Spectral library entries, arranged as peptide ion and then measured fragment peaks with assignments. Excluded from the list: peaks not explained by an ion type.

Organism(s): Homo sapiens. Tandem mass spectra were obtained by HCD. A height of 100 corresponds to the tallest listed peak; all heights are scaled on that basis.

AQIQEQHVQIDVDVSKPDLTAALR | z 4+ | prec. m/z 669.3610
185.093 3 PD-CO internal
187.108 8 VS internal
197.129 8 LT-H2O internal
198.125 4 SK-H2O internal
200.103 63 b2
201.124 10 ID-CO internal
213.087 5 PD internal
215.102 6 DV internal
215.139 4 LT internal
216.134 26 SK internal
228.134 5 VQ internal
229.119 4 ID internal
242.150 9 QI internal
258.109 4 QE internal
288.202 2 y2
313.187 5 b3
326.170 2 PDL internal
330.128 5 DVD internal
353.180 3 IQE-H2O internal
357.175 3 QID internal
365.192 3 QHV internal
371.193 3 IQE internal
428.749 3 y8^2
430.279 3 y4
443.213 4 IDVD internal
494.238 2 EQHV internal
513.314 6 y5-H2O
531.325 7 y5
637.323 2 b11-NH3^2
644.412 17 y6
681.324 8 b6-NH3
759.446 9 y7
856.489 100 y8
984.590 7 y9
989.041 2 y18^2
1071.616 13 y10
1170.692 2 y11
1285.705 3 y12
P(correct): 99%